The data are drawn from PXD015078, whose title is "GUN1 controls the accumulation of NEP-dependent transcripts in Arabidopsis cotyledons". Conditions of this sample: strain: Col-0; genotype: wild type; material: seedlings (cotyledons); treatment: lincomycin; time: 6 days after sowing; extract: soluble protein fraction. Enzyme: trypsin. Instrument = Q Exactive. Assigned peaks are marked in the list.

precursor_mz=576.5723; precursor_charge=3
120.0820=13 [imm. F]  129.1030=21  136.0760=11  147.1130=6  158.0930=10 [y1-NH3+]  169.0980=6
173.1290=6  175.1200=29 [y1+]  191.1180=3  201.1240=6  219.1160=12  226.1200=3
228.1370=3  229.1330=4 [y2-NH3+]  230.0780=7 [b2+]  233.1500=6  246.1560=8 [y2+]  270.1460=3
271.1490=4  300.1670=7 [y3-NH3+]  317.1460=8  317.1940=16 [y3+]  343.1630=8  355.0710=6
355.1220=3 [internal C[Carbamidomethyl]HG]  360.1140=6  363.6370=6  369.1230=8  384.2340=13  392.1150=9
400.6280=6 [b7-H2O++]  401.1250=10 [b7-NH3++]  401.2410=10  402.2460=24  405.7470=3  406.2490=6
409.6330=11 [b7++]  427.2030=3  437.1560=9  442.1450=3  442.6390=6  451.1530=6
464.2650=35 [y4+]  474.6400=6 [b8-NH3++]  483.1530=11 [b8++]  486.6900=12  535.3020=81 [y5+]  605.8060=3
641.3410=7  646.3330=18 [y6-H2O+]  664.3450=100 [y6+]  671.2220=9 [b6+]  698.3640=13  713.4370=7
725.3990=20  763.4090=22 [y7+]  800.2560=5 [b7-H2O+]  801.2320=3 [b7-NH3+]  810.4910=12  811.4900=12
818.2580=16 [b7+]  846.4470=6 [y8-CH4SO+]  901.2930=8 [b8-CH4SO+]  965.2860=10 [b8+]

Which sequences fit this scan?
1) NDC[Carbamidomethyl]HGSM[Oxidation]M[Oxidation]VEAFAAR	99%

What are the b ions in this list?
b2, b6, b7 and b8.

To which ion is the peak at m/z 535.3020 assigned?
m/z 535.3020 represents y5+, namely the last 5 residues (AFAAR), charge 1+.

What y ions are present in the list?
y1, y2, y3, y4, y5, y6 and y7.

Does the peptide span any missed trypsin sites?
No missed sites.